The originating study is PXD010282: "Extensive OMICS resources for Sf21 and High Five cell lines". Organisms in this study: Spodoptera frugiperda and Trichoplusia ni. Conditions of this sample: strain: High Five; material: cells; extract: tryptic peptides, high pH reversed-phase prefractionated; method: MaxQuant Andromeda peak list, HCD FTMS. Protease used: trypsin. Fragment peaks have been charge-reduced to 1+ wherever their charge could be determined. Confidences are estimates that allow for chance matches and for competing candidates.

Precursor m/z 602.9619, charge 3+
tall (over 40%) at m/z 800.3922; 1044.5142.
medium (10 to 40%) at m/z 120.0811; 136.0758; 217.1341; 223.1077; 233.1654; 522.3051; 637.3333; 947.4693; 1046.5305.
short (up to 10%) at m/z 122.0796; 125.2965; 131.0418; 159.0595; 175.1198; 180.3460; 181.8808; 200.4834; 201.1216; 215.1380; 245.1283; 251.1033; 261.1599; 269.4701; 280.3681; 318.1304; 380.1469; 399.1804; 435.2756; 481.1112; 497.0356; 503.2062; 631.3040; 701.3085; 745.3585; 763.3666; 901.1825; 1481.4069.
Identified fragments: y1 = 175.12; y3 = 435.28; y4 = 522.31; y5 = 637.33; y6 = 800.39; y7 = 947.47; y8 = 1044.51; b2 = 261.16; b7 = 763.37; b6-H2O = 631.30; b7-H2O = 745.36; a2 = 233.17; internal IT = 215.14; internal PF-CO = 217.13; internal PF = 245.13; internal TTD = 318.13; imm. F = 120.08; imm. Y = 136.08
Proposed sequence: FITTDANPFYDSFIR
How sure: 99%
Formula: C85H119N19O25; Theoretical neutral mass: 1805.8625 Da; Mass error: +0.8 ppm; Matched intensity: 82%; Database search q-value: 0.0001; Observed mass: 1805.864 Da